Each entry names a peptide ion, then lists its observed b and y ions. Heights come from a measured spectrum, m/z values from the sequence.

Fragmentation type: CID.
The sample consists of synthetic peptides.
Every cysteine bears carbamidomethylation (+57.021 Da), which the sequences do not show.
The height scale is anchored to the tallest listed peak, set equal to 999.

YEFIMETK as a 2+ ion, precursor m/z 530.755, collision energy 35
[248.160, 44][y2] [254.625, 2][y4²⁺] [293.113, 429][b2]
[311.167, 3][y5²⁺] [377.203, 36][y3] [384.702, 11][y6²⁺]
[440.182, 120][b3] [449.223, 2][y7²⁺] [508.244, 162][y4]
[553.266, 43][b4] [621.328, 183][y5] [684.306, 26][b5]
[768.396, 999][y6] [813.349, 45][b6] [897.439, 51][y7]
[914.396, 13][b7]

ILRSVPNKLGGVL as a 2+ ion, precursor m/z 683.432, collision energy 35
[227.175, 8][b2] [231.170, 6][y2] [288.192, 1][y3]
[333.719, 4][b6²⁺] [345.213, 7][y4] [350.721, 1][y7²⁺]
[383.277, 64][b3] [390.740, 4][b7²⁺] [399.248, 2][y8²⁺]
[454.787, 34][b8²⁺] [458.297, 25][y5] [470.309, 68][b4]
[492.298, 5][y10²⁺] [511.329, 244][b9²⁺] [539.840, 106][b10²⁺]
[568.351, 75][b11²⁺] [569.377, 999][b5] [570.348, 275][y11²⁺]
[586.392, 66][y6] [617.885, 225][b12²⁺] [626.890, 180][y12²⁺]
[666.430, 559][b6] [700.435, 6][y7] [780.473, 196][b7]
[797.488, 349][y8] [896.556, 18][y9] [908.568, 250][b8]
[983.588, 36][y10] [1021.652, 115][b9] [1078.673, 19][b10]
[1135.695, 12][b11] [1139.690, 9][y11] [1234.763, 1][b12]
[1252.774, 1][y12]

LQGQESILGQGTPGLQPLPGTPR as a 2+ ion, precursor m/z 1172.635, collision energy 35
[373.219, 10][y3] [427.230, 7][b4] [527.294, 244][y5]
[556.273, 8][b5] [643.305, 11][b6] [645.862, 20][y13²⁺]
[709.891, 23][y14²⁺] [737.430, 534][y7] [738.402, 65][y15²⁺]
[756.389, 57][b7] [851.486, 23][y17²⁺] [865.489, 201][y8]
[869.473, 31][b8] [978.573, 54][y9] [1023.553, 42][y20²⁺]
[1035.595, 37][y10] [1052.063, 35][y21²⁺] [1054.553, 56][b10]
[1111.574, 39][b11] [1116.093, 62][y22²⁺] [1132.647, 999][y11]
[1212.622, 189][b12] [1233.695, 106][y12] [1290.716, 304][y13]
[1309.675, 27][b13] [1366.696, 51][b14] [1418.775, 86][y14]
[1475.797, 208][y15] [1479.780, 138][b15] [1588.881, 259][y16]
[1607.839, 270][b16] [1701.965, 15][y17] [1788.997, 31][y18]
[1817.976, 179][b18] [1918.039, 22][y19]

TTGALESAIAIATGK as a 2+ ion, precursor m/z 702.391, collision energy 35
[203.103, 14][b2] [204.134, 26][y2] [260.124, 25][b3]
[305.182, 151][y3] [331.161, 107][b4] [337.216, 4][y7²⁺]
[376.219, 445][y4] [416.250, 35][y9²⁺] [444.245, 133][b5]
[489.303, 313][y5] [537.314, 114][y11²⁺] [560.340, 468][y6]
[573.288, 134][b6] [601.343, 71][y13²⁺] [651.867, 47][y14²⁺]
[660.320, 102][b7] [673.424, 641][y7] [731.357, 112][b8]
[744.461, 353][y8] [831.493, 857][y9] [844.441, 180][b9]
[915.478, 216][b10] [960.536, 999][y10] [1028.562, 282][b11]
[1073.620, 459][y11] [1099.599, 147][b12] [1144.657, 67][y12]
[1200.647, 63][b13] [1201.679, 366][y13] [1257.668, 25][b14]

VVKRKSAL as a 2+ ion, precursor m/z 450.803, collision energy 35
[132.102, 22][y1] [199.144, 129][b2] [203.139, 56][y2]
[242.174, 17][b4²⁺] [290.171, 14][y3] [306.221, 111][b5²⁺]
[327.239, 38][b3] [349.737, 79][b6²⁺] [351.735, 500][y6²⁺]
[385.256, 999][b7²⁺] [401.269, 503][y7²⁺] [418.266, 174][y4]
[483.340, 55][b4] [574.367, 177][y5] [611.435, 165][b5]
[698.467, 60][b6] [702.462, 611][y6] [769.504, 58][b7]
[801.531, 50][y7]

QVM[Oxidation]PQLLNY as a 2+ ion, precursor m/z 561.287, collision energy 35
[182.081, 52][y1] [228.134, 11][b2] [296.124, 8][y2]
[375.170, 357][b3] [409.208, 31][y3] [472.222, 16][b4]
[522.292, 43][y4] [600.281, 7][b5] [650.351, 21][y5]
[713.365, 35][b6] [747.404, 999][y6] [826.449, 46][b7]
[894.439, 24][y7] [940.492, 81][b8] [993.507, 7][y8]

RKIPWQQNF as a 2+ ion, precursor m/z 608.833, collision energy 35
[248.174, 4][b4²⁺] [280.129, 54][y2] [285.203, 147][b2]
[341.213, 7][b5²⁺] [398.287, 964][b3] [405.243, 30][b6²⁺]
[408.188, 58][y3] [469.272, 165][b7²⁺] [495.340, 68][b4]
[526.293, 307][b8²⁺] [530.782, 4][y8²⁺] [536.246, 118][y4]
[681.419, 151][b5] [722.326, 24][y5] [809.478, 298][b6]
[819.378, 999][y6] [932.462, 46][y7] [937.537, 158][b7]
[1051.580, 15][b8] [1060.557, 6][y8]